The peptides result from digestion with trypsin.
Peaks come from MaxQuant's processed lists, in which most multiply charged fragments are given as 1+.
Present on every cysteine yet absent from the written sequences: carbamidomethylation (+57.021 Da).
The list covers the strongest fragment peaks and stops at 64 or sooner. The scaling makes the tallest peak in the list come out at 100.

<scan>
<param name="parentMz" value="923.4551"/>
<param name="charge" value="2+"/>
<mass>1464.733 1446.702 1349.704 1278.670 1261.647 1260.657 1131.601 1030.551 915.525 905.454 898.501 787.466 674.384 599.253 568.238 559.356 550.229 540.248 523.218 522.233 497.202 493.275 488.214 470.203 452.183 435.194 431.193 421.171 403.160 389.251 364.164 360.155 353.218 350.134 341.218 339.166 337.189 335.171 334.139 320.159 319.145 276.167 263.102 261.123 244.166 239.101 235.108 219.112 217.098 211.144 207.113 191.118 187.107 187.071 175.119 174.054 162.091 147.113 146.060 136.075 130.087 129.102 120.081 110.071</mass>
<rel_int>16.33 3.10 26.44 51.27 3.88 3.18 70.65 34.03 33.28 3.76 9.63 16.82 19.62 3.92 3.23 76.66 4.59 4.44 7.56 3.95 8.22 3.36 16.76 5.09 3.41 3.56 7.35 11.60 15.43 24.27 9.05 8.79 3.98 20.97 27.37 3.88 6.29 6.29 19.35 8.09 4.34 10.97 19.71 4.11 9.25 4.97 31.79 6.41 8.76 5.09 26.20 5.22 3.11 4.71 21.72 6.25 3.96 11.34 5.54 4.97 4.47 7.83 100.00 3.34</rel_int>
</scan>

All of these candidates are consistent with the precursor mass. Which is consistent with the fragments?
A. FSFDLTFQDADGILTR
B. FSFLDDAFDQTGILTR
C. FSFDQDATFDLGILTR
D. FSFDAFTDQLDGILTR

D. Matched b and y ions by option: 9 for A, 6 for B, 9 for C and 15 for D.

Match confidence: 99%
Ions assigned:
m/z 120.081: F immonium
m/z 175.119: y1
m/z 187.071: internal-DA
m/z 191.118: internal-AF-28
m/z 207.113: a2
m/z 217.098: b2-18
m/z 219.112: internal-AF
m/z 235.108: b2
m/z 263.102: internal-FD
m/z 276.167: y2
m/z 320.159: internal-AFT
m/z 334.139: internal-FDA
m/z 350.134: internal-SFD
m/z 364.164: b3-18
m/z 389.251: y3
m/z 421.171: internal-SFDA
m/z 497.202: b4
m/z 540.248: a5
m/z 550.229: b5-18
m/z 559.356: y5
m/z 568.238: b5
m/z 674.384: y6
m/z 787.466: y7
m/z 898.501: y8-17
m/z 915.525: y8
m/z 1030.551: y9
m/z 1131.601: y10
m/z 1260.657: y11-18
m/z 1261.647: y11-17
m/z 1278.670: y11
m/z 1349.704: y12
m/z 1464.733: y13